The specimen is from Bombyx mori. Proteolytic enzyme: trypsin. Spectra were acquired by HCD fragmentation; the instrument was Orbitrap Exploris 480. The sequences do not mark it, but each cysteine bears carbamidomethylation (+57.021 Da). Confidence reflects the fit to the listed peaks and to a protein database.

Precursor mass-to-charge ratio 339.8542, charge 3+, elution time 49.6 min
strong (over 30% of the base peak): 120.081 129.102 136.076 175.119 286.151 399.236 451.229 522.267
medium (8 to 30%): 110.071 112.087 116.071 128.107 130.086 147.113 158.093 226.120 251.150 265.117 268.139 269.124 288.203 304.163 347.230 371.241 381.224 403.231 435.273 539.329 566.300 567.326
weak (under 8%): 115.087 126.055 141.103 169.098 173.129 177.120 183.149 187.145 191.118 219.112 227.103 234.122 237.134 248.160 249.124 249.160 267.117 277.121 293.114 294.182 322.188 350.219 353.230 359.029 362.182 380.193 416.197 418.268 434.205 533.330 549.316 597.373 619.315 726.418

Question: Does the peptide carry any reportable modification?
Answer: No modifications to list.

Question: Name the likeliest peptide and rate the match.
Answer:
1. ERIPAFER (confidence 99%)

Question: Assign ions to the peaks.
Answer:
- y1+, 175.119
- y2+, 304.163
- y3+, 451.229
- y3++, 226.120
- y4+, 522.267
- y5+, 619.315
- b2+, 286.151
- b3+, 399.236
- b5+, 567.326
- y1-NH3+, 158.093
- y3-NH3+, 434.205
- b2-H2O+, 268.139
- b2-NH3+, 269.124
- b3-H2O+, 381.224
- b3-H2O++, 191.118
- b5-H2O+, 549.316
- a3+, 371.241
- a5+, 539.329
- internal-PA-CO, 141.103
- internal-PA, 169.098
- internal-AF, 219.112
- internal-FE-CO, 249.124
- internal-FE, 277.121
- immonium R-NH3, 112.087
- immonium F, 120.081